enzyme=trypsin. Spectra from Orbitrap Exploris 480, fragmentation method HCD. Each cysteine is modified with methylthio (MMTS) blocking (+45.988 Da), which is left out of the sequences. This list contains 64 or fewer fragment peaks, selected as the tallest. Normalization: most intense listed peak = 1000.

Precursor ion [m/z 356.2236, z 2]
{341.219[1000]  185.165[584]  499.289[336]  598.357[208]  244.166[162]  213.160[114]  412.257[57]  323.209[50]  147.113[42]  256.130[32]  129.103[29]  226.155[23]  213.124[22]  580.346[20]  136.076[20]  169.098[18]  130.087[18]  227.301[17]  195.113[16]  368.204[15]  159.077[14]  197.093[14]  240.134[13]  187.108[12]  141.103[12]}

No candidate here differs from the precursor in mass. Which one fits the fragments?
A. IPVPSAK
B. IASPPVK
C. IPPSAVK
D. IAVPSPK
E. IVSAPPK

Choice E, IVSAPPK. Counting the matched b and y ions gives 2 for A, 2 for B, 2 for C, 3 for D and 7 for E.

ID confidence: secure
Peak identities:
- 341.219: y3
- 185.165: a2
- 499.289: y5
- 598.357: y6
- 244.166: y2
- 213.160: b2
- 412.257: y4
- 323.209: y3-H2O
- 147.113: y1
- 256.130: internal-SAP
- 129.103: y1-H2O
- 226.155: y2-H2O
- 580.346: y6-H2O
- 169.098: internal-AP
- 130.087: y1-NH3
- 195.113: internal-PP
- 159.077: internal-SA
- 187.108: internal-VS
- 141.103: internal-AP-CO